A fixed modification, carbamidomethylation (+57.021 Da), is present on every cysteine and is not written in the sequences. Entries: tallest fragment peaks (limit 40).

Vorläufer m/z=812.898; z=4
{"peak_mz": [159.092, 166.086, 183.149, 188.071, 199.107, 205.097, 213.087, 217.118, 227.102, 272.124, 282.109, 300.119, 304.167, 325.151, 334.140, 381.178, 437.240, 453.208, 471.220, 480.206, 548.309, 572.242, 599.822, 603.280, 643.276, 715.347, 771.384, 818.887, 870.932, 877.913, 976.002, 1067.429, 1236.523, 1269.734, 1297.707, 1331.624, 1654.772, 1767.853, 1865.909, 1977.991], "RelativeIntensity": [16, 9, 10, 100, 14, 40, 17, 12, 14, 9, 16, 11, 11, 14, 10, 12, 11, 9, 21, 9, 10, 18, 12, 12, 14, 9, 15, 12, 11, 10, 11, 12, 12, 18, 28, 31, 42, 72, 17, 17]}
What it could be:
  RGNEDAKKTSDEPPEIPLPSGTQPTPDSVW (90%)
Formula: C140H218N38O51 | Bonds covered: 10 of 29 | Species: Caenorhabditis elegans | Precursor neutral mass: 3247.563 Da | Cleavage: one end was not made by the enzyme
Annotation:
ion	m/z
Imm-W	159.092
y1	205.097
internal-PDS-H2O	282.109
internal-PDS	300.119
y2	304.167
internal-PPEI	437.240
internal-PSGTQ	471.220
b5	572.242
y5	603.280
b6	643.276
b7	771.384
b15-H2O^2+	818.887
b12	1331.624
b15	1654.772
b16	1767.853
b18	1977.991

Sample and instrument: Sampled organism(s): Caenorhabditis elegans. Sample details: strain: syp-4::ha(ie29); gfp::cosa-1(meIs8); genotype: HA-tagged SYP-4, GFP-tagged COSA-1; material: meiotic nuclei from germline; time: young adult (48 hours after L1); medium: peptone-enriched nematode growth medium with E. coli OP50; treatment: bait: anti-HA antibody (SYP-4::HA); extract: anti-HA immunoprecipitation, in-gel digestion. The proteins had been digested by chymotrypsin.